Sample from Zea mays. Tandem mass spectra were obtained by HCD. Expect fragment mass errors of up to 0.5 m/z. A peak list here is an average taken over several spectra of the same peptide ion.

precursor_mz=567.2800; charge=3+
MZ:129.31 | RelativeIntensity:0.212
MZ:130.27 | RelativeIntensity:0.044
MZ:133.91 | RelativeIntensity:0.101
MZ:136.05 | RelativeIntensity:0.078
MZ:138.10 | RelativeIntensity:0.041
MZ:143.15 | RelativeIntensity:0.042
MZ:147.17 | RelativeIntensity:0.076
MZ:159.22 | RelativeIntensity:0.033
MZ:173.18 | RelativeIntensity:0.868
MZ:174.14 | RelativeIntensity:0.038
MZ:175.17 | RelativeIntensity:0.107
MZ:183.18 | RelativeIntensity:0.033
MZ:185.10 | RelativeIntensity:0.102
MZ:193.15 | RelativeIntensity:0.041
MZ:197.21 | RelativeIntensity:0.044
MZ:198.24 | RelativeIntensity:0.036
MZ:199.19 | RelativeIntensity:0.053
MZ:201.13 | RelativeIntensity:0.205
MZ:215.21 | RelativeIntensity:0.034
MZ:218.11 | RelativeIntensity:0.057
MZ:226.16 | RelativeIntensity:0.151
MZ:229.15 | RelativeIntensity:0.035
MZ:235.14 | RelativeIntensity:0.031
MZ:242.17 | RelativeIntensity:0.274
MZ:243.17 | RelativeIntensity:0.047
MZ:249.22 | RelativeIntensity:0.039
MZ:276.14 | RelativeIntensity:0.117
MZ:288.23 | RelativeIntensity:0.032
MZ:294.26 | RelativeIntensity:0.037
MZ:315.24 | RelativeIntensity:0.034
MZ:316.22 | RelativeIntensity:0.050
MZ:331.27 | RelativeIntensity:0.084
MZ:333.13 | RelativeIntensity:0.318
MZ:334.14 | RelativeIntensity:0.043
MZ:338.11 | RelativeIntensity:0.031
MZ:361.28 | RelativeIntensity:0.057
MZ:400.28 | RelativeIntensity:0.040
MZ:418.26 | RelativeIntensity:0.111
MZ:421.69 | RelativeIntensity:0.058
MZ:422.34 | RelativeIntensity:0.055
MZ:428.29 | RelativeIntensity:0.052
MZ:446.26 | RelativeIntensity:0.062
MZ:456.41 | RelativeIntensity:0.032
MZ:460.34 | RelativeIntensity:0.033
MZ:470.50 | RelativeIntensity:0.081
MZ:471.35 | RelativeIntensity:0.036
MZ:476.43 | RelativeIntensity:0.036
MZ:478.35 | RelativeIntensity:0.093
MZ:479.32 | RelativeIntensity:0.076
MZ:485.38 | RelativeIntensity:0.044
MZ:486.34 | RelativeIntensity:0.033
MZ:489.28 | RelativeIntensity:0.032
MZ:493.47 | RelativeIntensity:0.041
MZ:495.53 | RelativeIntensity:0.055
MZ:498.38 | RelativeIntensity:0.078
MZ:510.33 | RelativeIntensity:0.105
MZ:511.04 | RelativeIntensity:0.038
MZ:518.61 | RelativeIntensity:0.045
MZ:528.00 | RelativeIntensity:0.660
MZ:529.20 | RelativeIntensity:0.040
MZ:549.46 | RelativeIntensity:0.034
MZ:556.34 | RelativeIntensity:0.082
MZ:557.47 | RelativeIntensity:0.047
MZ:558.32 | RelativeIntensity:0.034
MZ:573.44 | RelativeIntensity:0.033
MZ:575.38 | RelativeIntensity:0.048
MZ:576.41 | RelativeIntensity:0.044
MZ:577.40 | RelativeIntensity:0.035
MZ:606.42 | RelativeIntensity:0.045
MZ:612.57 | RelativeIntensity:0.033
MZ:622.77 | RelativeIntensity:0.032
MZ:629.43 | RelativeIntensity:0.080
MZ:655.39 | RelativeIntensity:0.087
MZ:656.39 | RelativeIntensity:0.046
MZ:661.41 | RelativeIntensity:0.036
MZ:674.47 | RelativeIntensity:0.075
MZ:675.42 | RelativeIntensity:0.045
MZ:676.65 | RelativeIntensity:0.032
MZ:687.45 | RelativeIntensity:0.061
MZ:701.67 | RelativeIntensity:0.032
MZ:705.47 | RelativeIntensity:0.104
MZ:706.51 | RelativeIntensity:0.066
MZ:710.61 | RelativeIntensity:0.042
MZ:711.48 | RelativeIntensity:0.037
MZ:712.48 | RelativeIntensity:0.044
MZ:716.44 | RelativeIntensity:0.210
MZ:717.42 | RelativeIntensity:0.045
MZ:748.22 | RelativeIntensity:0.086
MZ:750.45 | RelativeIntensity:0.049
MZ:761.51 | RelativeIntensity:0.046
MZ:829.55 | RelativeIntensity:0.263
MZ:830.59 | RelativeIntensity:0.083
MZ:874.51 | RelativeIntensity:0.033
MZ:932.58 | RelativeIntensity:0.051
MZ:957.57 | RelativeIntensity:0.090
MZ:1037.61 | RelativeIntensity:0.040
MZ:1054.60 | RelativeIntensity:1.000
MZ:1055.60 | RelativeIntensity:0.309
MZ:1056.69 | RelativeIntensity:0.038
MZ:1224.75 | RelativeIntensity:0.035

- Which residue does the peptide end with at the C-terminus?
  Arginine, symbol R.

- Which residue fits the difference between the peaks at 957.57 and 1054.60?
  The residue mass of proline (P) is 97.05, which matches the gap of 97.03.

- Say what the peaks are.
  m/z 1054.60: y(9)
m/z 173.18: a(2)
m/z 528.00: y(9)²⁺
m/z 1055.60: y(9) isotope
m/z 829.55: y(7)
m/z 716.44: y(6)
m/z 201.13: b(2)
m/z 175.17: y(1)
m/z 957.57: y(8)
m/z 830.59: y(7) isotope
m/z 470.50: y(8)-H2O²⁺
m/z 629.43: y(5)
m/z 498.38: y(4)
m/z 361.28: y(3)
m/z 316.22: b(3)
m/z 750.45: y(13)²⁺
m/z 717.42: y(6) isotope
m/z 1224.75: y(11)
m/z 183.18: b(2)-H2O
m/z 288.23: a(3)

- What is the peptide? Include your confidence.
  TVDC[Carbamidomethyl]GIPQLSMHSVR
Confidence in the match: 0.99

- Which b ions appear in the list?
  b2 and b3.

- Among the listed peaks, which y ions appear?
  y1, y3, y4, y5, y6, y7, y8, y9, y11 and y13.

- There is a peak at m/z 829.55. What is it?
  Peak at m/z 829.55, assigned y(7): the last 7 residues (LSMHSVR), charge 1+.

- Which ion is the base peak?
  m/z 1054.60, ion y(9), the last 9 residues (PQLSMHSVR), charge 1+.